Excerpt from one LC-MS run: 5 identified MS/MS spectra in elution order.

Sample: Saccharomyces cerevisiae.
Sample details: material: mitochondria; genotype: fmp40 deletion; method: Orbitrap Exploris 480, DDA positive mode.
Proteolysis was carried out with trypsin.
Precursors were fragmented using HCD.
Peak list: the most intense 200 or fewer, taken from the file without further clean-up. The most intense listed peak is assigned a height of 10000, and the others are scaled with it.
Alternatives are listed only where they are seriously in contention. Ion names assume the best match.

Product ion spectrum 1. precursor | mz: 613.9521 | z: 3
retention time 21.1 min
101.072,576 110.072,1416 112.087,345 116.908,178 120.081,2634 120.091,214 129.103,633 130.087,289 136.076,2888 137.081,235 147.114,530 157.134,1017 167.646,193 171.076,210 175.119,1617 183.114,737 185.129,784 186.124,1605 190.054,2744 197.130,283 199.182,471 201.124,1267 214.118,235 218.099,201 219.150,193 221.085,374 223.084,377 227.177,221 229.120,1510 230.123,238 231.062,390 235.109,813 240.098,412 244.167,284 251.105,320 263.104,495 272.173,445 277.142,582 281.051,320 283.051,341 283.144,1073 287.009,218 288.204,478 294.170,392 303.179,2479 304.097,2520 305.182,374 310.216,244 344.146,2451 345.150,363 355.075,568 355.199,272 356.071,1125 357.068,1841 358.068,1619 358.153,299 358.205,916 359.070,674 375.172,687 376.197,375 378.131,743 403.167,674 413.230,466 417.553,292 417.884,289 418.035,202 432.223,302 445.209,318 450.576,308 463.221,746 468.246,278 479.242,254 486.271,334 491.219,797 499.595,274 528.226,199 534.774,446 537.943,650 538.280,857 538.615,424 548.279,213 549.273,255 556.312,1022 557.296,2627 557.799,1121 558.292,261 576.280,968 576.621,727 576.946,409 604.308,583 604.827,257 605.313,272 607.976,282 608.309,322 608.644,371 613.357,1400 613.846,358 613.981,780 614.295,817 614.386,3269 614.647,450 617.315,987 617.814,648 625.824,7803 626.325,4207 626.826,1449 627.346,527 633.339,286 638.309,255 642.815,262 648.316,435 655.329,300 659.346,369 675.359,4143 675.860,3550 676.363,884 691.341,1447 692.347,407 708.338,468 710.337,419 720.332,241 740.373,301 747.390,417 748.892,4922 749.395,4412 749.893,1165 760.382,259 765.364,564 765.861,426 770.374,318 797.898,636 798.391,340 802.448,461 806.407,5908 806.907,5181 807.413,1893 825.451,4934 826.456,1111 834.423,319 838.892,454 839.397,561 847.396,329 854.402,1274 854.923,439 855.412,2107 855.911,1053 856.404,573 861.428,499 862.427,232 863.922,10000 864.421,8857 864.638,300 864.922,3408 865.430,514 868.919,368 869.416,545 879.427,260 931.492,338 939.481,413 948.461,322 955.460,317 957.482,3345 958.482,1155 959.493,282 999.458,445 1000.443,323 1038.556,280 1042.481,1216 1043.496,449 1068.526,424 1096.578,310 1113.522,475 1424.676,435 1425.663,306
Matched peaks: Imm-Q 101.072 | Imm-H 110.072 | Imm-R-NH3 112.087 | Imm-F 120.081 | Imm-Y 136.076 | Imm-Y isotope 137.081 | y(1) 175.119 | a(2) 283.144 | y(2) 288.204 | y(8)²⁺ 534.774 | y(10)²⁺ 642.815 | y(11)²⁺ 708.338 | y(12)²⁺ 765.364 | y(12)²⁺ isotope 765.861 | y(6) 802.448 | y(13)²⁺ 838.892 | y(13)²⁺ isotope 839.397 | y(7) 931.492 | y(8) 1068.526
Peptide matches:
  YFNMSEHEEQKELR | 0.90
PTMs: none; Bonds covered: 9 of 13; Protein match: Protein PET117, mitochondrial (PET117, Q02771)
Likely also present: IDDFVHRPSNNLEQR [z=3] - b(2) 229.120 | y(2) 303.179 | b(3) 344.146 | y(3) 432.223 | b(4) 491.219 | y(5) 659.346 | y(8) 957.482

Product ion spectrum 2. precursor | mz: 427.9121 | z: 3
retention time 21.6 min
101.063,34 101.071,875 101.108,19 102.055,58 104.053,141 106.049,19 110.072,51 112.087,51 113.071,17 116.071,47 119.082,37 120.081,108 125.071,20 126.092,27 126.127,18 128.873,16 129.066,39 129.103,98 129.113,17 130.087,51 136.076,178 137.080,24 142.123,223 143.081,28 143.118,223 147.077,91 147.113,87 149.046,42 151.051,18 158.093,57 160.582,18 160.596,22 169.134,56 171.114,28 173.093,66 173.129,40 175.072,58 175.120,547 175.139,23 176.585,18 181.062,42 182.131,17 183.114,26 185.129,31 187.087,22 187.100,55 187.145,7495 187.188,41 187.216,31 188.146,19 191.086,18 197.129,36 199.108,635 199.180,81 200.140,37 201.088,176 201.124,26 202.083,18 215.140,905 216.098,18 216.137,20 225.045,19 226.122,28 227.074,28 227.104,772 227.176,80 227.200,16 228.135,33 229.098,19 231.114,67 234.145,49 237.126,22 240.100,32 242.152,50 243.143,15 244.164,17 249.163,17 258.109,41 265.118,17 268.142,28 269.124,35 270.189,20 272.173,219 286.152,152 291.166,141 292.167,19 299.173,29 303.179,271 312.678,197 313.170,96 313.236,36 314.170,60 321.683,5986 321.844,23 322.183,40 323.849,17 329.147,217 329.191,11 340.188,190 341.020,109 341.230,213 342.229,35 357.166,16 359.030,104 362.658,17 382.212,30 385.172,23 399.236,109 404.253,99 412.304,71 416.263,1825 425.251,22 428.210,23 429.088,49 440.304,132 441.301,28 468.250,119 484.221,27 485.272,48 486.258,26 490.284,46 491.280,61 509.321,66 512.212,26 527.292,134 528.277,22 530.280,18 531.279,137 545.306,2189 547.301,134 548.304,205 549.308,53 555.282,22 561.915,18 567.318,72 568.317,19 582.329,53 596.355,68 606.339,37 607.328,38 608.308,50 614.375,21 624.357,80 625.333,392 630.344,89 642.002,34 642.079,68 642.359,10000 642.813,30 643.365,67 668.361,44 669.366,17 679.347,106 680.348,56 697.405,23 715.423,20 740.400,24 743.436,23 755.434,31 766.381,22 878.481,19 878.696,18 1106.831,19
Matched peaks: Imm-K 101.108 | Imm-R-NH3 112.087 | y(1)-H2O 129.103 | a(1) 129.113 | y(1)-NH3 130.087 | Imm-Y 136.076 | Imm-Y isotope 137.080 | y(1) 147.113 | y(2)-H2O 216.137 | y(2) 234.145 | b(2) 270.189 | y(3) 291.166 | y(3) isotope 292.167 | b(6)-NH3²⁺ 299.173 | a(3) 313.236 | b(3) 341.230 | y(4) 404.253 | a(4) 412.304 | b(4) 440.304 | b(5)-H2O 509.321 | y(5) 567.318 | y(5) isotope 568.317 | b(6)-H2O 596.355 | y(6) 668.361 | y(6) isotope 669.366 | b(7)-H2O 697.405 | b(7) 715.423 | b(8) 878.481
Peptide matches:
  RLAVSSTYIGSK | 0.90
PTMs: none; Bonds covered: 9 of 11; Protein match: Ubiquinone biosynthesis protein COQ9, mitochondrial (COQ9, Q05779)

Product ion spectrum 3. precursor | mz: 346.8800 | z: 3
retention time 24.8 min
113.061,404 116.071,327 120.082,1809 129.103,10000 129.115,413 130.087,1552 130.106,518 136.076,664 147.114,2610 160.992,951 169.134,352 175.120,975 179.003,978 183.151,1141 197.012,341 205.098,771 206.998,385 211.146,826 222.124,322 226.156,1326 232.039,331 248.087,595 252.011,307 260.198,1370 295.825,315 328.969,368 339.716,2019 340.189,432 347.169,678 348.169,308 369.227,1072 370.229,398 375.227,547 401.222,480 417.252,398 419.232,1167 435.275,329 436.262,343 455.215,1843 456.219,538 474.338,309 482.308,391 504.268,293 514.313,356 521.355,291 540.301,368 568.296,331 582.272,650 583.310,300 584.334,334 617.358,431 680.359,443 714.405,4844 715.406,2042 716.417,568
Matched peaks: y(1)-H2O 129.103 | y(1)-NH3 130.087 | y(1)-H2O isotope 130.106 | y(1) 147.114 | a(2) 169.134 | y(2) 260.198 | int(PLE) 340.189 | y(3) 375.227 | int(PLED) 455.215 | int(PLED) isotope 456.219 | y(4) 504.268 | int(PLEDL) 568.296 | y(5) 617.358 | y(6) 714.405 | y(6) isotope 715.406
Peptide matches:
  VPKPLEDLK | 0.99
PTMs: none; Bonds covered: 6 of 8; Protein match: Protein required for maturation and assembly of cytochrome oxidase subunit II (RMD9, A6ZU74)

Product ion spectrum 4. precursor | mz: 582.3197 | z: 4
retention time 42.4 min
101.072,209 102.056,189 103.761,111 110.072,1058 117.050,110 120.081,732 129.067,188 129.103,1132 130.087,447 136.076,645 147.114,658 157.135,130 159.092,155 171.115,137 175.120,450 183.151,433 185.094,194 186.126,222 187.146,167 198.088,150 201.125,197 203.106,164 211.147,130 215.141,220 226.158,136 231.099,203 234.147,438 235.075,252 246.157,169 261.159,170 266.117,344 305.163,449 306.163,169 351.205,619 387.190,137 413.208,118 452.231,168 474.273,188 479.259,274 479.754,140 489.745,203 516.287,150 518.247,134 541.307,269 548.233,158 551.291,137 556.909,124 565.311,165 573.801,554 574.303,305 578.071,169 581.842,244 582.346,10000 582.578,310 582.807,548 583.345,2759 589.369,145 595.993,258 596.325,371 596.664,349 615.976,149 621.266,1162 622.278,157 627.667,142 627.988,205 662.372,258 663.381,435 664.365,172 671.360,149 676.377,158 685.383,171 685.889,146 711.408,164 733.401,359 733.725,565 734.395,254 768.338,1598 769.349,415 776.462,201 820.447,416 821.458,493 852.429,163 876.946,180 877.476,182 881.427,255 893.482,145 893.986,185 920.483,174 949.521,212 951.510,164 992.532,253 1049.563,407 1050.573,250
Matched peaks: Imm-E 102.056 | Imm-H 110.072 | Imm-F 120.081 | y(1)-H2O 129.103 | y(1)-NH3 130.087 | y(1) 147.114 | y(4)-NH3²⁺ 215.141 | b(2) 226.158 | y(2) 234.147 | int(PSLD) 413.208 | y(9)²⁺ 479.259 | b(5) 541.307 | parent-NH3⁴⁺ 578.071 | y(16)³⁺ 595.993 | y(16)³⁺ isotope 596.325 | y(16)³⁺ 2nd isotope 596.664 | b(17)³⁺ 627.667 | b(12)-H2O²⁺ 676.377 | b(12)²⁺ 685.383 | b(12)²⁺ isotope 685.889 | y(20)³⁺ 733.401 | y(8) 820.447 | y(16)²⁺ 893.482 | y(16)²⁺ isotope 893.986
Peptide matches:
  KPSLDPLREVSFHGSTEVLSK | 0.90
PTMs: none; Bonds covered: 8 of 20; Protein match: DNA-directed RNA polymerase, mitochondrial (RPO41, P13433)

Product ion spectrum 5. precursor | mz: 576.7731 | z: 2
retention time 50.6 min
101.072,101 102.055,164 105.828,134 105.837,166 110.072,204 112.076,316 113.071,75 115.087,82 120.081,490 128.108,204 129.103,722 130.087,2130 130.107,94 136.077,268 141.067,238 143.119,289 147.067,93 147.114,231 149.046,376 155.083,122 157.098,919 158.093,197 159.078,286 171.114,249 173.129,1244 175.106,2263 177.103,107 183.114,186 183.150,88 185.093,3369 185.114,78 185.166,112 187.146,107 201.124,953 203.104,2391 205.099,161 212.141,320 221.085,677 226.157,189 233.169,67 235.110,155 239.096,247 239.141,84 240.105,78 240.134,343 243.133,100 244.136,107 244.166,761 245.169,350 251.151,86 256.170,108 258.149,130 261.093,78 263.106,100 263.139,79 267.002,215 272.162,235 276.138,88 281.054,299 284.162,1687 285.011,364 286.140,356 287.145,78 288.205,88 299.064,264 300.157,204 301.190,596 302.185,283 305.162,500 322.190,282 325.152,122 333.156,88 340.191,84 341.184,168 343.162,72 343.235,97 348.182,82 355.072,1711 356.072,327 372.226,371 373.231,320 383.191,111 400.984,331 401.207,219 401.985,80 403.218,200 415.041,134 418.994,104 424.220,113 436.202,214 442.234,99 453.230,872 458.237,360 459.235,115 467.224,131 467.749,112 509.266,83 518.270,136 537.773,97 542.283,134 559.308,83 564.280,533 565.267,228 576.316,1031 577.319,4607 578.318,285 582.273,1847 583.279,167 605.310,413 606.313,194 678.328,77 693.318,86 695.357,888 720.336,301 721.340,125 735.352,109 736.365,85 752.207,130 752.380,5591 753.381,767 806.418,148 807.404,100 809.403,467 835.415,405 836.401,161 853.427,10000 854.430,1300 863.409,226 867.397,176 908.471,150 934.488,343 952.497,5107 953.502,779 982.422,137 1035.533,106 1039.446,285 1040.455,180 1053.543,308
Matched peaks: Imm-F 120.081 | a(2) 143.119 | y(1)-NH3 158.093 | b(2) 171.114 | a(3) 258.149 | b(3) 286.140 | b(3) isotope 287.145 | y(4) 458.237 | y(5) 605.310 | y(5) isotope 606.313 | y(6) 720.336 | y(6) isotope 721.340 | b(8) 863.409 | y(7) 867.397 | y(8) 982.422 | y(9) 1039.446 | y(9) isotope 1040.455
Peptide matches:
  LGDFDFPADR | 0.90
PTMs: none; Bonds covered: 7 of 9; Protein match: Mitochondrial translation factor 2 (MTF2, P10849)